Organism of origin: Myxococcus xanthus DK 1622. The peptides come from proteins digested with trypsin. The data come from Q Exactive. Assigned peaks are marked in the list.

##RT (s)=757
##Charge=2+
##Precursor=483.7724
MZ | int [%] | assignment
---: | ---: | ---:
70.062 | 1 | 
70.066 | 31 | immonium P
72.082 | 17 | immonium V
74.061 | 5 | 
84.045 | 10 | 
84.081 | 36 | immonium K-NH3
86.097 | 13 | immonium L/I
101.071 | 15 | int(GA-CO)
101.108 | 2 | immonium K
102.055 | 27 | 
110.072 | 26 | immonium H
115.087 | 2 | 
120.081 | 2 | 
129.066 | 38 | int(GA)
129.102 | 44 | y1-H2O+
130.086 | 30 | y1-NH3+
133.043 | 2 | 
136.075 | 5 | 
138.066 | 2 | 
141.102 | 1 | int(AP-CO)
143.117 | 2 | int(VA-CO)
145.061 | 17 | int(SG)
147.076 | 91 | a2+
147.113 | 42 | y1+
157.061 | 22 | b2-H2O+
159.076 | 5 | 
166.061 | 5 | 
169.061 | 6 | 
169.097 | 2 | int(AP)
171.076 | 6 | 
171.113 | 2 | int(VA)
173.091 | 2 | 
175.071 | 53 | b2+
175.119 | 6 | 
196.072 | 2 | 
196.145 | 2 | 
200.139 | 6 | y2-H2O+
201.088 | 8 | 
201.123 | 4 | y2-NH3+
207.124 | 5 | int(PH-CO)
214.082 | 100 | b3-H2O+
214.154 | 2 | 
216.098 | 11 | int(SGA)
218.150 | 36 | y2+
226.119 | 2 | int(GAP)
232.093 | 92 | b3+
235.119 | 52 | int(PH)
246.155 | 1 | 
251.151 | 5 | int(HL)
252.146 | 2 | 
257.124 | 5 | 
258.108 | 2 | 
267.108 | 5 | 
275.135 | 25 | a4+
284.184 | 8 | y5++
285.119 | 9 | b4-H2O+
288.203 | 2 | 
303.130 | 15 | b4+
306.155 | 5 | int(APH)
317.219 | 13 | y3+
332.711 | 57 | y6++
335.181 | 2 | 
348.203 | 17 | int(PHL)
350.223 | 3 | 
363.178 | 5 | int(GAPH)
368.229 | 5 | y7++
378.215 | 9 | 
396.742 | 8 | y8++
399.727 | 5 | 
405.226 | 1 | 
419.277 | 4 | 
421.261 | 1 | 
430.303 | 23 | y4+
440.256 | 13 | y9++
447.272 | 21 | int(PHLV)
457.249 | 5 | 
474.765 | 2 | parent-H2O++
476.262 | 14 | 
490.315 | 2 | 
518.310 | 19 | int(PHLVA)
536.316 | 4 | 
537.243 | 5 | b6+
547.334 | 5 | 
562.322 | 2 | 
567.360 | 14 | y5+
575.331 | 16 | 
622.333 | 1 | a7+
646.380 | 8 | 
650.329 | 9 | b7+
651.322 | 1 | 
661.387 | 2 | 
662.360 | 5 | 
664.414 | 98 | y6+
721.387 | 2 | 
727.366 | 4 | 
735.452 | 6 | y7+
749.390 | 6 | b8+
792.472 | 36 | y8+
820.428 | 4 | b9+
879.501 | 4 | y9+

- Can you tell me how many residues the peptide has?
  Its length is 10 residues.

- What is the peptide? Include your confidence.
  SSGAPHLVAK - 99%